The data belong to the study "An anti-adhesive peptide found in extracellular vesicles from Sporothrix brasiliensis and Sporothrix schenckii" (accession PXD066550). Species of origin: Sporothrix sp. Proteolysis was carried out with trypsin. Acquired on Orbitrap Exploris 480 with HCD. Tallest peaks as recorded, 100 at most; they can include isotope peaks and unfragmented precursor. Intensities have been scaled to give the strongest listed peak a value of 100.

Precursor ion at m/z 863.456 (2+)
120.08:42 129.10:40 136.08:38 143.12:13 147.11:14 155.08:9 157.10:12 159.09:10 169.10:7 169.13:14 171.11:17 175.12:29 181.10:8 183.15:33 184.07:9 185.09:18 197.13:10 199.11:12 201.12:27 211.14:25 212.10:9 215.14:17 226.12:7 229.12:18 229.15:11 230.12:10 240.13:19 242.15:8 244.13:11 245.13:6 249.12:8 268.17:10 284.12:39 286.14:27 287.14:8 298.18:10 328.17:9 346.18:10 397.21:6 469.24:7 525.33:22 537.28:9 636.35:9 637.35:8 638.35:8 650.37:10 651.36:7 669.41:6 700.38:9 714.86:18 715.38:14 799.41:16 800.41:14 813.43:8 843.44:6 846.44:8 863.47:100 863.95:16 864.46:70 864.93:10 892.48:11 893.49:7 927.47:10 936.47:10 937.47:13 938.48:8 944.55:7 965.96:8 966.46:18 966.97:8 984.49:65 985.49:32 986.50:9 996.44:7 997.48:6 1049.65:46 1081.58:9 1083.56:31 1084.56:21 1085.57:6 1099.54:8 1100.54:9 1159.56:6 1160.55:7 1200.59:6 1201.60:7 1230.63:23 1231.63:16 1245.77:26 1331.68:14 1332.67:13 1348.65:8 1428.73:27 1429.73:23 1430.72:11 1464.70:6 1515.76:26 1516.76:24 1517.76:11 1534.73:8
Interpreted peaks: 120.08 -> immonium F, 136.08 -> immonium Y, 175.12 -> y1+, 183.15 -> a2+, 211.14 -> b2+, 286.14 -> internal SPT, 287.14 -> internal SPT isotope, 298.18 -> b3+, 328.17 -> internal PTF-H2O, 346.18 -> internal PTF, 537.28 -> y4+, 650.37 -> y5+, 651.36 -> y5+ isotope, 714.86 -> y12++, 813.43 -> y6+, 927.47 -> y7+, 984.49 -> y8+, 985.49 -> y8+ isotope, 986.50 -> y8+ 2nd isotope, 1083.56 -> y9+, 1084.56 -> y9+ isotope, 1085.57 -> y9+ 2nd isotope, 1230.63 -> y10+, 1231.63 -> y10+ isotope, 1331.68 -> y11+, 1428.73 -> y12+, 1429.73 -> y12+ isotope, 1430.72 -> y12+ 2nd isotope, 1515.76 -> y13+, 1516.76 -> y13+ isotope, 1517.76 -> y13+ 2nd isotope
Leading candidate: LPSPTFVGNYLQSFR
Match probability: 99%
Calculated mass: 1724.8886 Da; Bond coverage: 11 of 14; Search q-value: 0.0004; Neutral mass: 1724.897 Da